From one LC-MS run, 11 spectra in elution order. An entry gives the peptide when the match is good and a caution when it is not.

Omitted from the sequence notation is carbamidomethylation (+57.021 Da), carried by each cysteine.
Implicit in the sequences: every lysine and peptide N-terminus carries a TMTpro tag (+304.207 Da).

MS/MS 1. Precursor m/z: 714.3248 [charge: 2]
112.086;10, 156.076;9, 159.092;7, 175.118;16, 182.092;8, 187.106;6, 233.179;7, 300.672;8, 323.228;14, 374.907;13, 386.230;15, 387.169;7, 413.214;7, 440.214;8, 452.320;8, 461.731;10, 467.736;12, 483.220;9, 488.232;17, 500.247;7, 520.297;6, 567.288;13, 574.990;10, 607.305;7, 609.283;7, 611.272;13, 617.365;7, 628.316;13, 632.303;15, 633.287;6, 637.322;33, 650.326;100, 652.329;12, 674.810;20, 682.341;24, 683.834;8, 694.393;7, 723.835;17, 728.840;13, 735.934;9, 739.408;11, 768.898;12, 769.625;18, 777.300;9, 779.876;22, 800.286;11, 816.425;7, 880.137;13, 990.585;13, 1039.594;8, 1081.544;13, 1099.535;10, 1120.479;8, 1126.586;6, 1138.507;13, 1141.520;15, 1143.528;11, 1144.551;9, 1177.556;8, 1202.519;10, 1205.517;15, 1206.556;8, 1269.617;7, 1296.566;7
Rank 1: not identified

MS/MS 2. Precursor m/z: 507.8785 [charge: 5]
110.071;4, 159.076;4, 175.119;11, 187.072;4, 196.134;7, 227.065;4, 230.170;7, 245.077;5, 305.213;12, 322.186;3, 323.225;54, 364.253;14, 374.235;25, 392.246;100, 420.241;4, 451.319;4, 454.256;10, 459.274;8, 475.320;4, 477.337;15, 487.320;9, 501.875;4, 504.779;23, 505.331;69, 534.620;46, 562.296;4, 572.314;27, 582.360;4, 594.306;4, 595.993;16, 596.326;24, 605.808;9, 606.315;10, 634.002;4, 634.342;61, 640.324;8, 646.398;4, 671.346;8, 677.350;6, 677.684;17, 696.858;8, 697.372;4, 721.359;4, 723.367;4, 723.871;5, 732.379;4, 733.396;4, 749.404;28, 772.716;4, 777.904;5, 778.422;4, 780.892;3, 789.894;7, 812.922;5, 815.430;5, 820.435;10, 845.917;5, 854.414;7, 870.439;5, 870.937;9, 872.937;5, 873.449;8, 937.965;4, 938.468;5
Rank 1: no confident match

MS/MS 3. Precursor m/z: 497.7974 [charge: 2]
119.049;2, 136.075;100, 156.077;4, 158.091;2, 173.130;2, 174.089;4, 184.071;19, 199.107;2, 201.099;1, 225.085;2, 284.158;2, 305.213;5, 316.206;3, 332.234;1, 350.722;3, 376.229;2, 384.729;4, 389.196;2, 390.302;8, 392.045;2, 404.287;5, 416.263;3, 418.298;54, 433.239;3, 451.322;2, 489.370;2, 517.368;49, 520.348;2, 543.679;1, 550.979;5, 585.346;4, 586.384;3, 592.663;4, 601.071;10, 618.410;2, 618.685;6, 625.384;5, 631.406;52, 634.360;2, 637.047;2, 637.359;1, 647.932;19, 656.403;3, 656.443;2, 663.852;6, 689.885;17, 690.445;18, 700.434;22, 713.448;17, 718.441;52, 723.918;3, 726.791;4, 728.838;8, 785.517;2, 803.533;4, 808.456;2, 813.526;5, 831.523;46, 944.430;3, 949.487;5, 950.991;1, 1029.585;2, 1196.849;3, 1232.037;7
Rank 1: none found

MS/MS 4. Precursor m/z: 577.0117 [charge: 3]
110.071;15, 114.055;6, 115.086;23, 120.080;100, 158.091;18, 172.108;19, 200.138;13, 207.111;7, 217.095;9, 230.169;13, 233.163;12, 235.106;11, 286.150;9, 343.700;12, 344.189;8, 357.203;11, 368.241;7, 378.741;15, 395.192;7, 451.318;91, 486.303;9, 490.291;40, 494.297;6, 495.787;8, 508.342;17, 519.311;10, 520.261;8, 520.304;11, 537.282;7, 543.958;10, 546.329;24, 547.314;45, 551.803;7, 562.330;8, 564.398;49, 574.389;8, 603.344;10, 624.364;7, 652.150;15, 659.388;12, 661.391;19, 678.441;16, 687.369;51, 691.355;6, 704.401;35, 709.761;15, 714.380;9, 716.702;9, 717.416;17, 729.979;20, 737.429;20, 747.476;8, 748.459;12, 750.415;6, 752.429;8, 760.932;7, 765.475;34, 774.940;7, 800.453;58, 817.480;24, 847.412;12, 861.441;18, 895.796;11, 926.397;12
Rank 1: unknown

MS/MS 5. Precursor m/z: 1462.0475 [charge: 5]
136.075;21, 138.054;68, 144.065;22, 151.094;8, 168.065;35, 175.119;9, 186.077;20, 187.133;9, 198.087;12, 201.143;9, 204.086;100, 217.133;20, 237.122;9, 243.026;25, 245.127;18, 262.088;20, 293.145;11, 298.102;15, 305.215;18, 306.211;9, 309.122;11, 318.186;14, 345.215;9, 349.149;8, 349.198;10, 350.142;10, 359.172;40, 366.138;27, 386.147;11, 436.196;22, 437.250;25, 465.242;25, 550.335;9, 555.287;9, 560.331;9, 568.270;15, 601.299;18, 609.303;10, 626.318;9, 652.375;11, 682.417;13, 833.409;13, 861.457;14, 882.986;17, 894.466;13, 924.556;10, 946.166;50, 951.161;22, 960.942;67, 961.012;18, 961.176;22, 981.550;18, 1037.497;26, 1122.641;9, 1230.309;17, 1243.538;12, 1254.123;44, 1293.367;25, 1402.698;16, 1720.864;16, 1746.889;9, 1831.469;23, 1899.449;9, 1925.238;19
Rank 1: none found

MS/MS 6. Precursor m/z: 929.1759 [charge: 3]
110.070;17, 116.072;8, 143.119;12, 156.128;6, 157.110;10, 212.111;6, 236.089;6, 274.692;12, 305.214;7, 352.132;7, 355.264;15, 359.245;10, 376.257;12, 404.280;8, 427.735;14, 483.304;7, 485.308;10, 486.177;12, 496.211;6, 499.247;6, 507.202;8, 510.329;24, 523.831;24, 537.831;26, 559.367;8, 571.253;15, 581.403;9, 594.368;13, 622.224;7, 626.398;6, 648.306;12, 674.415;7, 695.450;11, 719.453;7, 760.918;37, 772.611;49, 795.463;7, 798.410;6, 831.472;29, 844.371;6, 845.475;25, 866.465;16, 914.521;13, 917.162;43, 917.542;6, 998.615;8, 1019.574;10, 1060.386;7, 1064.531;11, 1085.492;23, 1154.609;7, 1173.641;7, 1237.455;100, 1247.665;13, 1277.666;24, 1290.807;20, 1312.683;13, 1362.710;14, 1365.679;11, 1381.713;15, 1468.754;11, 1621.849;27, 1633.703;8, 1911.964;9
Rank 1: KHEALMSDLSAYGSSIQALR [0.65]
Interpreted peaks: imm(H) at 110.070, y1-H2O at 157.110, whole tag at 305.214, y3 at 359.245, b4^2 at 537.831, b5^2 at 594.368, b8^2 at 760.918, y8 at 831.472, y12-H2O at 1247.665, y13-H2O at 1362.710, y18 at 1911.964

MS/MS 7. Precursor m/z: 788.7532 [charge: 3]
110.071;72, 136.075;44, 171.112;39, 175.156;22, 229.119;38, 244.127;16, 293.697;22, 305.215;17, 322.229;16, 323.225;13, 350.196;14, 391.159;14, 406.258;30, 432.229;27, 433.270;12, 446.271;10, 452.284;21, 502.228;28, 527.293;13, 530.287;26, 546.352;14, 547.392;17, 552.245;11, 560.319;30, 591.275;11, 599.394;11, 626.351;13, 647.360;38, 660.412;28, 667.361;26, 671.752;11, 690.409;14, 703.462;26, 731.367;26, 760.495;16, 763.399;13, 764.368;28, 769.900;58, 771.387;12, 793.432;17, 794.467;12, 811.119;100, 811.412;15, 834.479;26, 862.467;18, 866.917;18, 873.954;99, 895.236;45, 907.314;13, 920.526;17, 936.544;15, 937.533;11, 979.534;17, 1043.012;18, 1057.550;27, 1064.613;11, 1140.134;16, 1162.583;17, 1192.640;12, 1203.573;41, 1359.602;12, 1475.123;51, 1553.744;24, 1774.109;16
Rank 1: no reliable match

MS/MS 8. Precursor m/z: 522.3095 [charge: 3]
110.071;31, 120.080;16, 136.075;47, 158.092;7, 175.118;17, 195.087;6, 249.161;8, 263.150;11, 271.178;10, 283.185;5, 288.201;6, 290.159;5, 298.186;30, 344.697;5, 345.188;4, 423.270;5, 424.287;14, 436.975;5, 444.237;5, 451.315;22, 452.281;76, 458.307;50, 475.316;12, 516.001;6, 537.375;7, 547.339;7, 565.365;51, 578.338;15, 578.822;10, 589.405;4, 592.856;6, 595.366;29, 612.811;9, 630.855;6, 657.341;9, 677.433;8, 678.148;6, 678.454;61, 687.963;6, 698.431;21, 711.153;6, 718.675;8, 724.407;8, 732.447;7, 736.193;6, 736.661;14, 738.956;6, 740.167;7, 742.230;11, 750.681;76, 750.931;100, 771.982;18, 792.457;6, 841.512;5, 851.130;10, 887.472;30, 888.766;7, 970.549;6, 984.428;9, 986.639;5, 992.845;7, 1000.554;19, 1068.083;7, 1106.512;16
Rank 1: FIIGFPNLSPR [0.40]
Interpreted peaks: imm(F) at 120.080, y1-NH3 at 158.092, y1 at 175.118, a1 at 424.287, y8^2 at 444.237, b1 at 452.281, a2 at 537.375, b2 at 565.365, b3 at 678.454, y8 at 887.472, y9 at 1000.554

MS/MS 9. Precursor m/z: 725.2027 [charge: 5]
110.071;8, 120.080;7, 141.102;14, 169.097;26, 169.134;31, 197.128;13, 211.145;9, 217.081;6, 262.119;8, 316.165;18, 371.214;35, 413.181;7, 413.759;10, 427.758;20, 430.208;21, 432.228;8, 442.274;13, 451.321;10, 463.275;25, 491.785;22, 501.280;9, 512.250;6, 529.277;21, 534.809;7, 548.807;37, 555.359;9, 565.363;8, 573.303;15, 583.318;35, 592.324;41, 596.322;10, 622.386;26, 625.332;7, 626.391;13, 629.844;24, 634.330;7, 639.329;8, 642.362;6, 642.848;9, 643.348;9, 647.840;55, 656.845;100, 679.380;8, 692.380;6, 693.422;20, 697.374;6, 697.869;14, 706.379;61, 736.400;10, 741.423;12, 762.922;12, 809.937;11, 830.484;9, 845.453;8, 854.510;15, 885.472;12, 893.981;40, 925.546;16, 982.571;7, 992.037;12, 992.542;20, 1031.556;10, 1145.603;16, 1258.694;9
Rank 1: no peptide assigned

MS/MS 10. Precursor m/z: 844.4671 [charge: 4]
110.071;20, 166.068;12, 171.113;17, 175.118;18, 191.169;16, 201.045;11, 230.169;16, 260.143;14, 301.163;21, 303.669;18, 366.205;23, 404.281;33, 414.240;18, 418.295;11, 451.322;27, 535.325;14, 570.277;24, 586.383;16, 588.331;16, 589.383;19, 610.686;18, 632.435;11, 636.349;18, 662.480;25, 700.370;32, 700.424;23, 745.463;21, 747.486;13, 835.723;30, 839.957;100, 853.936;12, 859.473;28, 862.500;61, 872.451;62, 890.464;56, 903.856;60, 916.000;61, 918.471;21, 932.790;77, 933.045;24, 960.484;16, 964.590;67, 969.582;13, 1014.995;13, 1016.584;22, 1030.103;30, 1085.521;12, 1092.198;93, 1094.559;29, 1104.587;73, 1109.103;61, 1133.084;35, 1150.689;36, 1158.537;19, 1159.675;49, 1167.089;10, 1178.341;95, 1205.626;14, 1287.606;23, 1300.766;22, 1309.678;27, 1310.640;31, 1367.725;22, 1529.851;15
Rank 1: none found

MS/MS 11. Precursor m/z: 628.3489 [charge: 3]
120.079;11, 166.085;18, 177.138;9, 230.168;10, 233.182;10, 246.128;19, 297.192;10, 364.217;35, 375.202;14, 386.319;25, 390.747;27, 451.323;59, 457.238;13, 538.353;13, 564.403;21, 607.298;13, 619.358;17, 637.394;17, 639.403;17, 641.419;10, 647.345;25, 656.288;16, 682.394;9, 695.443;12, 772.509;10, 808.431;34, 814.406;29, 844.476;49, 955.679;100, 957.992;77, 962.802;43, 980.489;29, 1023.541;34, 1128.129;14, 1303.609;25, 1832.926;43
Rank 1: unknown

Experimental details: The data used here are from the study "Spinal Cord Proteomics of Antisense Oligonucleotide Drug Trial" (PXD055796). The material is from Homo sapiens. Sample details: run type: fraction series; material: spinal cord tissue; extract: high-pH reversed-phase peptide fraction; fraction: 23. The proteins had been digested by trypsin. Fragmentation: HCD; instrument: Orbitrap Astral.